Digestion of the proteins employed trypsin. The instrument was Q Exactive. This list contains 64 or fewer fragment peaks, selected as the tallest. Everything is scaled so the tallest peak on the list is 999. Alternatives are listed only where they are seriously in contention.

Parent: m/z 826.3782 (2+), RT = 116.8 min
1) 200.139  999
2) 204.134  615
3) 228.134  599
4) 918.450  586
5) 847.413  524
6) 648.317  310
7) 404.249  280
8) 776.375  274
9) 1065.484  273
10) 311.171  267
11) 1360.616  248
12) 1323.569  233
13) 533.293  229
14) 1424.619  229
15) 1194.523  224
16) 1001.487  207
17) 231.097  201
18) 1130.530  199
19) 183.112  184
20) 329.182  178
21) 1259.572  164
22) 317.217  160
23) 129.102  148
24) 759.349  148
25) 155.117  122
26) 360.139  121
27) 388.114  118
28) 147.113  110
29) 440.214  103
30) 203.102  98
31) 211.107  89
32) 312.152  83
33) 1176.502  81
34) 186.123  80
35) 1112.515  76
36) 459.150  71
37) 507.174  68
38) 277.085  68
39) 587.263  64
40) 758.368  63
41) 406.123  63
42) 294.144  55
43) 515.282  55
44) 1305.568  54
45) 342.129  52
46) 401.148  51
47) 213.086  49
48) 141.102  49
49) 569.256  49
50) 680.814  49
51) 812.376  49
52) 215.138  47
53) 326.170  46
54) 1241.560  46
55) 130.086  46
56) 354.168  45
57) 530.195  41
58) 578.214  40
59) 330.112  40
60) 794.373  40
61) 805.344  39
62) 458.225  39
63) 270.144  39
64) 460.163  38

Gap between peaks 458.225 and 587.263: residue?
Gap 129.038: glutamate (E), residue mass 129.043.

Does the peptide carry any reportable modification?
Yes, as follows: oxidation on M6.

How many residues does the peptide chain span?
The peptide is 15 residues long.

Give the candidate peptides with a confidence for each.
1) NLTEEM[Oxidation]AAQDESIGK	almost certain

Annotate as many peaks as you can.
y1-H2O = 129.102, y1-NH3 = 130.086, y1 = 147.113, y2-H2O = 186.123, a2 = 200.139, internal-TE-CO = 203.102, y2 = 204.134, b2-NH3 = 211.107, internal-TE-H2O = 213.086, internal-LT = 215.138, b2 = 228.134, internal-TE = 231.097, internal-EM[Oxidation] = 277.085, b3-H2O = 311.171, b3-NH3 = 312.152, y3 = 317.217, b3 = 329.182, internal-TEE-H2O = 342.129, internal-TEE = 360.139, internal-EEM[Oxidation]-H2O = 388.114, y4 = 404.249, internal-EEM[Oxidation] = 406.123, b4-H2O = 440.214, b4 = 458.225, internal-QDES = 460.163, internal-TEEM[Oxidation] = 507.174, y5-H2O = 515.282, y5 = 533.293, b5-H2O = 569.256, b5 = 587.263, y6 = 648.317, y7-H2O = 758.368, y7-NH3 = 759.349, y7 = 776.375, prec-CH4SO²⁺ = 794.373, b7 = 805.344, b8-CH4SO = 812.376, y8 = 847.413, y9 = 918.450, y10-CH4SO = 1001.487, y10 = 1065.484, y11-CH4SO = 1130.530, y11 = 1194.523, y12-CH4SO = 1259.572, y12-H2O = 1305.568, y12 = 1323.569, y13-CH4SO = 1360.616, y13 = 1424.619

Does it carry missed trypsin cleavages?
Missed sites: 0.

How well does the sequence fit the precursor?
Theory gives m/z 826.3776; the error is then +0.7 ppm.